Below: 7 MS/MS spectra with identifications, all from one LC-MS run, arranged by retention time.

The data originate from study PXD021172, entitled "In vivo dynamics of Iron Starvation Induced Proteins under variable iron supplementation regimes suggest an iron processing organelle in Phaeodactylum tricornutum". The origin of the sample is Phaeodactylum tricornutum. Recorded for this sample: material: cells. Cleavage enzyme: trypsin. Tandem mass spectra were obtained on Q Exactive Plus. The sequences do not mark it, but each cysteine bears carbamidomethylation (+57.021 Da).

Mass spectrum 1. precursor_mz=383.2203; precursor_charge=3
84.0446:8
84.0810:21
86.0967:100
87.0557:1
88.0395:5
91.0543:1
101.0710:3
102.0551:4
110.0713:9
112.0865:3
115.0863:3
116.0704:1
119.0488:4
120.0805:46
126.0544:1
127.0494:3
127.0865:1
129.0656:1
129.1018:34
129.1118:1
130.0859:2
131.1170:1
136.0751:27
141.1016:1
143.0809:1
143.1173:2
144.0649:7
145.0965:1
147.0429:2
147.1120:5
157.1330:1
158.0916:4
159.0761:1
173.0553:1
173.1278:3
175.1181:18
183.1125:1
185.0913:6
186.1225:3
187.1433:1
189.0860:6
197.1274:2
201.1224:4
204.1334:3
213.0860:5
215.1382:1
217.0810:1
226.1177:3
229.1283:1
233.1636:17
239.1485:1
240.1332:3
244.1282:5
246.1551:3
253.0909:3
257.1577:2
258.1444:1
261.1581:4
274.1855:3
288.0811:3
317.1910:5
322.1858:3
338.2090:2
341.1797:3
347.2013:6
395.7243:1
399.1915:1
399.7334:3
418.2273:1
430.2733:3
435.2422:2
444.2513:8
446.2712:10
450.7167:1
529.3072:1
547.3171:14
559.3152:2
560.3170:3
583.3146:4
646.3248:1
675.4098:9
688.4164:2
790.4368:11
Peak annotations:
immonium L/I 86.0967
immonium F 120.0805
immonium K-NH3 84.0810
y1 175.1181
a2 233.1636
y5 547.3171
y7 790.4368
y4 446.2712
y6 675.4098
y8++ 444.2513
internal PD-CO 185.0913
y3 347.2013
internal DK 244.1282
internal PD 213.0860
immonium D 88.0395
y1-NH3 158.0916
internal TV 201.1224
b2 261.1581
internal PDK 341.1797
internal TV-CO 173.1278
immonium R-NH3 112.0865
y2 246.1551
y8-H2O++ 435.2422
y6++ 338.2090
y2-NH3 229.1283
internal TV-H2O 183.1125
immonium R 129.1118
y5-H2O 529.3072
y7++ 395.7243
Interpretation: IFPDKTVTAR
Confidence: confident
Other contenders: none
Species: Phaeodactylum tricornutum; Precursor neutral mass: 1146.639 Da; Residues the ladder does not order: I1-F2

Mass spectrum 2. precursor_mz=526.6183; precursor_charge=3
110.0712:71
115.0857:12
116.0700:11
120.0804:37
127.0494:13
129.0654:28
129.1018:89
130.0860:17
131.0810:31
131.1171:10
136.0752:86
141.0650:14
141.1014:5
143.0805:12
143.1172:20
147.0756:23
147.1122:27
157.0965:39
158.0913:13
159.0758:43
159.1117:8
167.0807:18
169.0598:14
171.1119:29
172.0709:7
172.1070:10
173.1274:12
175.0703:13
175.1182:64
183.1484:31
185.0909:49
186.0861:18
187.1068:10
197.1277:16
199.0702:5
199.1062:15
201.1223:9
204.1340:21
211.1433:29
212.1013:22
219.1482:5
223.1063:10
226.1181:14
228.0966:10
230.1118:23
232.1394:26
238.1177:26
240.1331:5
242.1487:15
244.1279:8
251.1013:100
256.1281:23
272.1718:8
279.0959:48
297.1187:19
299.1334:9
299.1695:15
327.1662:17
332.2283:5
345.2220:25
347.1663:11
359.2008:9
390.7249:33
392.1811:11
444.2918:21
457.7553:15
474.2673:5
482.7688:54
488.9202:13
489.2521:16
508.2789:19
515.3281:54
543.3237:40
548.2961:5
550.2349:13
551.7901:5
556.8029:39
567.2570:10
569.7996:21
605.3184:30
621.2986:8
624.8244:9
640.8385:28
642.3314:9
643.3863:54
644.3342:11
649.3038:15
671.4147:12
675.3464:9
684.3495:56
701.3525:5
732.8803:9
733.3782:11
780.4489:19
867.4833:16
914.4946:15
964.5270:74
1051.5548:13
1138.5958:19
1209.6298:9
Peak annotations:
y9 964.5270
immonium H 110.0712
y1 175.1182
y14++ 684.3495
y9++ 482.7688
y6 643.3863
y5 515.3281
y7++ 390.7249
a2 183.1484
y12++ 605.3184
b2 211.1433
y13++ 640.8385
internal PSA-H2O 238.1177
y2 232.1394
y3 345.2220
internal PSA 256.1281
internal SAA 230.1118
internal SAA-H2O 212.1013
y4 444.2918
y11++ 569.7996
y11 1138.5958
y7 780.4489
internal PSAA 327.1662
y8 867.4833
y15+++ isotope 489.2521
internal QAV 299.1695
y1-NH3 158.0913
y15+++ 488.9202
y10 1051.5548
y15++ isotope 733.3782
y14-H2O++ 675.3464
y15++ 732.8803
y12 1209.6298
Interpretation: LPSAASSPSHQAVIGR
Confidence: confident
Other contenders: none
Species: Phaeodactylum tricornutum; Precursor neutral mass: 1576.833 Da; Residues the ladder does not order: none

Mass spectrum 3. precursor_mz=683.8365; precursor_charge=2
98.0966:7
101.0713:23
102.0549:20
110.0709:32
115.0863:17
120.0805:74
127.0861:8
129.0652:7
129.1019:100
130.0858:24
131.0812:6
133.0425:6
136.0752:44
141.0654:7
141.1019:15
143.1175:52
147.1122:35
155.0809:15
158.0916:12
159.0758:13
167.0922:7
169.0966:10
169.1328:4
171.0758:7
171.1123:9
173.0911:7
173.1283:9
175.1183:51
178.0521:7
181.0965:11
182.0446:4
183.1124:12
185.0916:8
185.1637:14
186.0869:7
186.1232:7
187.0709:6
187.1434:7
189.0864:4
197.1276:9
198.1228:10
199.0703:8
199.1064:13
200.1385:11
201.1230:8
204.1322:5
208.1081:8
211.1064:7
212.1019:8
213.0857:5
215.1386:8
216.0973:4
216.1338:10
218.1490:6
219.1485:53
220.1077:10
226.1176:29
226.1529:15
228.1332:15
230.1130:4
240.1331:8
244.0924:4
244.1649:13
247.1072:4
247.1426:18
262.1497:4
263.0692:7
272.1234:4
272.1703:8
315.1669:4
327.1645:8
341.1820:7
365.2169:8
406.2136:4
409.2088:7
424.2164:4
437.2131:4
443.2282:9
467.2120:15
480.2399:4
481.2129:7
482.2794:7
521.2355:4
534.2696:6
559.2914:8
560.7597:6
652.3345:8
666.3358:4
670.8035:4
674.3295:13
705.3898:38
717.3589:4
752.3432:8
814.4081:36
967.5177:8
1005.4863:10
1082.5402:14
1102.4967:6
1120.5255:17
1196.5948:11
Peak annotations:
y1-H2O 129.1019
immonium F 120.0805
a2 219.1485
y6 705.3898
y1 147.1122
y1-NH3 130.0858
immonium Q 101.0713
b2 247.1426
y10 1120.5255
y2-H2O 200.1385
y9 1005.4863
y2-NH3 201.1230
y3 365.2169
internal DPK 341.1820
y2 218.1490
y10++ 560.7597
internal VDG 272.1234
y4 480.2399
Interpretation: FVDGQDPKDFAK
Confidence: confident
Other contenders: none
Species: Phaeodactylum tricornutum; Precursor neutral mass: 1365.658 Da; Residues the ladder does not order: F1-V2, G4-D6, P7-K8

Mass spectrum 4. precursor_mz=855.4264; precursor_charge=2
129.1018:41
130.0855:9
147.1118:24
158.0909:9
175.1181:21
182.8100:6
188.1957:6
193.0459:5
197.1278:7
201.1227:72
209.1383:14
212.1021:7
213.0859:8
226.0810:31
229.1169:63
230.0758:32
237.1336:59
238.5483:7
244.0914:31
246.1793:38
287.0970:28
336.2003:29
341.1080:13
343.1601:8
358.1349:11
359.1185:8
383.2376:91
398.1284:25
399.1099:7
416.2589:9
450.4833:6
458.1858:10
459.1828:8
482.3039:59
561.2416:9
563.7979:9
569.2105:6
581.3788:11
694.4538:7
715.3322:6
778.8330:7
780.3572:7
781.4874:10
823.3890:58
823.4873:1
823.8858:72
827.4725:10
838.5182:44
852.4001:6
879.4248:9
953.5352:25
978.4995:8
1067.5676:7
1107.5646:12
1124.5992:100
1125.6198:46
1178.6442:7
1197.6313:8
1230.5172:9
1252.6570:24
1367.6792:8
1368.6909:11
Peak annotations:
y11 1124.5992
y3 383.2376
a2 201.1227
b2 229.1169
internal VH 237.1336
y4 482.3039
y1-H2O 129.1018
y2 246.1793
internal ND 230.0758
internal EN 244.0914
internal EN-H2O 226.0810
internal VVH 336.2003
internal NDG 287.0970
y9 953.5352
y1 147.1118
y13 1252.6570
internal VH-CO 209.1383
internal END-H2O 341.1080
y11-NH3 1107.5646
y5 581.3788
y14 isotope 1368.6909
internal NDGA 358.1349
y7 781.4874
b4 458.1858
y1-NH3 130.0855
internal END 359.1185
y14 1367.6792
b3 343.1601
y10 1067.5676
y6 694.4538
b6-NH3 569.2105
Interpretation: VENDGAGNDGSLVVHVK
Confidence: confident
Other contenders: none
Species: Phaeodactylum tricornutum; Precursor neutral mass: 1708.838 Da; Residues the ladder does not order: V1-E2, G5-A6, D9-G10

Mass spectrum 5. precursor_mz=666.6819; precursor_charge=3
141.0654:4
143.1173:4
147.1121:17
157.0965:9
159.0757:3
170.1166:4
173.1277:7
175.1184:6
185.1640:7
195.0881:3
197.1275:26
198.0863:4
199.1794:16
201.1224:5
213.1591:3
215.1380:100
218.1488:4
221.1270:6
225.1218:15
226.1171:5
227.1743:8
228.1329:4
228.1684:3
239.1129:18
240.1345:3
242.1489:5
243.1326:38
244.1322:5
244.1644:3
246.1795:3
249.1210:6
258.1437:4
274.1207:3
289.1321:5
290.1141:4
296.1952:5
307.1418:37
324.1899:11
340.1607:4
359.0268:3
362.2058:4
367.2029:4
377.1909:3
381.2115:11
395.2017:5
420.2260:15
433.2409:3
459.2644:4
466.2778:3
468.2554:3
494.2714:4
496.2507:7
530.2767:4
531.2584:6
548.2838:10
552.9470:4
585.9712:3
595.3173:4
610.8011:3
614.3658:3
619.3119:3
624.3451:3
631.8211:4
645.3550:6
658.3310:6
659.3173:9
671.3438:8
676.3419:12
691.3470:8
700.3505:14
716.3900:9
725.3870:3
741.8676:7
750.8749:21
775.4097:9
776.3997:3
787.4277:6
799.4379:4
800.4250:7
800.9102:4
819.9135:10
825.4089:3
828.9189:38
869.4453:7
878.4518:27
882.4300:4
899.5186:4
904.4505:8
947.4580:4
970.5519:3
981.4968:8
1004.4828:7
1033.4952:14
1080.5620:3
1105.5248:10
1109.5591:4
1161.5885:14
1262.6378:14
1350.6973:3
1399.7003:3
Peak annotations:
a2 215.1380
b2 243.1326
y14++ 828.9189
y2 307.1418
y15++ 878.4518
y12++ 750.8749
internal TH 239.1129
y1 147.1121
y3 420.2260
b2-H2O 225.1218
y10 1262.6378
y8 1033.4952
y9 1161.5885
y11++ 700.3505
y5 676.3419
b3-H2O 324.1899
b4-H2O 381.2115
y4 548.2838
y14-H2O++ 819.9135
y6 775.4097
y5-NH3 659.3173
internal VG 157.0965
y7 904.4505
y11-H2O++ 691.3470
internal HTKE 496.2507
internal LV-CO 185.1640
internal VT-CO 173.1277
y12-H2O++ 741.8676
y15-H2O++ 869.4453
y4-NH3 531.2584
internal QL 242.1489
internal GVTH 395.2017
y2-H2O 289.1321
internal VT 201.1224
y4-H2O 530.2767
internal KE 258.1437
internal THT 340.1607
y14+++ 552.9470
y10++ 631.8211
internal VQ 228.1329
y2-NH3 290.1141
internal LV 213.1591
y15+++ 585.9712
internal KE-H2O 240.1345
internal LC 274.1207
internal THTK 468.2554
y11 1399.7003
Interpretation: ELVGVTHTKEEVQQLCK
Confidence: confident
Other contenders: none
Species: Phaeodactylum tricornutum; Precursor neutral mass: 1997.024 Da; Residues the ladder does not order: E1-L2, G4-V5

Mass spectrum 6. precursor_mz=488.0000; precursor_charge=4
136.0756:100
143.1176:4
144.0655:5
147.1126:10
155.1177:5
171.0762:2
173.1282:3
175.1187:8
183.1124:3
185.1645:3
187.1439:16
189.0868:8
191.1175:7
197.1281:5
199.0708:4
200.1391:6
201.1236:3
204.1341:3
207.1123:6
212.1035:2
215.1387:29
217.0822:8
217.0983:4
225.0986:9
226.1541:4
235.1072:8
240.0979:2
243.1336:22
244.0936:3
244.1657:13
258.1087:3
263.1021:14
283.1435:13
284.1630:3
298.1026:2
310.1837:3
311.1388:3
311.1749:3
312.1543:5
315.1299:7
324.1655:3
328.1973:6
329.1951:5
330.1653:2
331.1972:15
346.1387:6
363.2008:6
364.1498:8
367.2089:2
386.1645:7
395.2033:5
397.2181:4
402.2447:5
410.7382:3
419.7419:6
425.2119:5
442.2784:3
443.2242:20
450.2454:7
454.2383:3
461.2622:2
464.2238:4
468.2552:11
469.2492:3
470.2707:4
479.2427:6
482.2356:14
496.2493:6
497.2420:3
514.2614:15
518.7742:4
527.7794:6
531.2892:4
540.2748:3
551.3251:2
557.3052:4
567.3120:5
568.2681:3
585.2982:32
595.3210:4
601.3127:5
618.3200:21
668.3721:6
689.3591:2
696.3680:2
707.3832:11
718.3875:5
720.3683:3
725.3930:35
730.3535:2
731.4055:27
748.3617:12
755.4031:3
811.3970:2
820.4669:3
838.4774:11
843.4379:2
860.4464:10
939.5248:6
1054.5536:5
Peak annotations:
immonium Y 136.0756
y7 725.3930
b6 585.2982
internal TL 215.1387
b4 443.2242
internal TL-CO 187.1439
b5 514.2614
y3 331.1972
internal FD 263.1021
internal YF-CO 283.1435
y2 244.1657
b7 748.3617
y8 838.4774
y4 468.2552
y7-H2O 707.3832
y1 147.1126
internal HS 225.0986
internal DT 217.0822
internal DT-CO 189.0868
internal FDT 364.1498
internal AY 235.1072
y4-H2O 450.2454
internal AQDA 386.1645
internal AQD 315.1299
b2 200.1391
y7++ 363.2008
internal AY-CO 207.1123
internal FDT-H2O 346.1387
y8++ 419.7419
y13+++ 479.2427
y10++ 527.7794
y6 668.3721
b5-H2O 496.2493
y9 939.5248
b3 328.1973
internal TL-H2O 197.1281
internal DTL-H2O 312.1543
b4-H2O 425.2119
y10 1054.5536
internal GTVH 395.2033
y11++ 601.3127
y9++ 470.2707
y2-H2O 226.1541
a6 557.3052
internal DT-H2O 199.0708
y10-H2O++ 518.7742
internal TV-CO 173.1282
b3-NH3 311.1749
a7 720.3683
y8-H2O 820.4669
b3-H2O 310.1837
internal TV 201.1236
b6-NH3 568.2681
y8-H2O++ 410.7382
internal DAA 258.1087
y5++ 284.1630
internal QD 244.0936
internal VHS 324.1655
internal YF 311.1388
b2-NH3 183.1124
y9-H2O++ 461.2622
y15++ 811.3970
b7-H2O 730.3535
internal DTL 330.1653
Interpretation: KAQDAAYFDTLGTVHSPK
Confidence: confident
Other contenders: none
Precursor neutral mass: 1947.971 Da; Residues the ladder does not order: K1-A2

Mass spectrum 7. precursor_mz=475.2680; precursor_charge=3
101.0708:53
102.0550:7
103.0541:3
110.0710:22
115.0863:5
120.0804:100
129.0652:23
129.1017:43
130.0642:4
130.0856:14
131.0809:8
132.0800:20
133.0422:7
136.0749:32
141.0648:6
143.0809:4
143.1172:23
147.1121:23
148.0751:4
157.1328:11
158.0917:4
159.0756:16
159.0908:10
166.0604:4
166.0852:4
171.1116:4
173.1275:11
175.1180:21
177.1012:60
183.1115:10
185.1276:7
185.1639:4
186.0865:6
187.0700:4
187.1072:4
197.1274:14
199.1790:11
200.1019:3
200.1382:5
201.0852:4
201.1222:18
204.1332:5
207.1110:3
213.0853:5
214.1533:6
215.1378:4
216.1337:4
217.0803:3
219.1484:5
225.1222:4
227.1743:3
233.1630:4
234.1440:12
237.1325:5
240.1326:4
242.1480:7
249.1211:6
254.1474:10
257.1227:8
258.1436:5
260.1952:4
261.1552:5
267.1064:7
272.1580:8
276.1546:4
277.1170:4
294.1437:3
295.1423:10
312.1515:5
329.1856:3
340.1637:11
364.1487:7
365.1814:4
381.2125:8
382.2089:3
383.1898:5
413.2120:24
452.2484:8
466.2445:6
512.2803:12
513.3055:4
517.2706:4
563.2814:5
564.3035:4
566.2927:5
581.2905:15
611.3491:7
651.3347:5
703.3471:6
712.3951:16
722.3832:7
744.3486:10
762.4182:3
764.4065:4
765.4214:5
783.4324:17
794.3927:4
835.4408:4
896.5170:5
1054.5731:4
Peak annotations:
a2 101.0708
y1-H2O 129.1017
y3 413.2120
b2 129.0652
y1 147.1121
immonium H 110.0710
y7 783.4324
b8 712.3951
y1-NH3 130.0856
y4 512.2803
internal LSA-H2O 254.1474
b3 257.1227
internal LSA 272.1580
immonium E 102.0550
y5 611.3491
y8 896.5170
y7-H2O 765.4214
y2-H2O 258.1436
y2 276.1546
y3++ 207.1110
Interpretation: GAQLSALATVVHEK
Confidence: confident
Other contenders: none
Species: Phaeodactylum tricornutum; Precursor neutral mass: 1422.782 Da; Residues the ladder does not order: G1-A2, L4-A6